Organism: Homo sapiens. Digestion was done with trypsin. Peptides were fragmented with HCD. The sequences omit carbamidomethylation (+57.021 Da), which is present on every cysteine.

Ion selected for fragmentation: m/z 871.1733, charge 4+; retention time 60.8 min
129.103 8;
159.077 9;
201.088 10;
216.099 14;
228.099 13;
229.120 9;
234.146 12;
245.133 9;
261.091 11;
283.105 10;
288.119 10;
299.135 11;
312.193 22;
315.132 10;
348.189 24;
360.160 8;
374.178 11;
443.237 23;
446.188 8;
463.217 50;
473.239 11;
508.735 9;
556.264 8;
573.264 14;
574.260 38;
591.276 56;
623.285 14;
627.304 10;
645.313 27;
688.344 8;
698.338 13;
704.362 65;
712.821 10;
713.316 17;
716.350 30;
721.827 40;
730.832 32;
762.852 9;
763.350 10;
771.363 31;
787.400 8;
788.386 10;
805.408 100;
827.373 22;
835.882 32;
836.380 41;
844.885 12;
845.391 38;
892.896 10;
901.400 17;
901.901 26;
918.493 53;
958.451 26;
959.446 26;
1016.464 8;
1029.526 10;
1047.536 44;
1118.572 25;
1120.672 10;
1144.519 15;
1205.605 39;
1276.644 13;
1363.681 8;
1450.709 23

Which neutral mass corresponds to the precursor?
From (m/z − 1.00728) × 4 we get 3480.664 Da.

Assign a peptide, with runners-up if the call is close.
TPLMMAAENGQTNTVEMLVSSASAELTLQDNSK (confident)

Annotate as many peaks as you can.
129.103 (y1-H2O); 159.077 (int SA); 201.088 (int AE); 216.099 (int TN); 229.120 (int VE); 234.146 (y2); 245.133 (int LM); 261.091 (int EM); 288.119 (int SAE); 312.193 (b3); 315.132 (int AEN); 348.189 (y3); 360.160 (int VEM); 374.178 (int EML); 443.237 (b4); 446.188 (y4-NH3); 463.217 (y4); 556.264 (b5-H2O); 573.264 (y5-H2O); 591.276 (y5); 627.304 (b6-H2O); 645.313 (b6); 698.338 (b7-H2O); 704.362 (y6); 716.350 (b7); 787.400 (y7-H2O); 788.386 (y7-NH3); 805.408 (y7); 845.391 (b8); 918.493 (y8); 959.446 (b9); 1016.464 (b10); 1029.526 (y9-H2O); 1047.536 (y9); 1118.572 (y10); 1144.519 (b11); 1205.605 (y11); 1276.644 (y12); 1363.681 (y13); 1450.709 (y14)

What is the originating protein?
Serine/threonine-protein phosphatase 6 regulatory ankyrin repeat subunit A (ANKRD28, O15084), residues 858 to 890.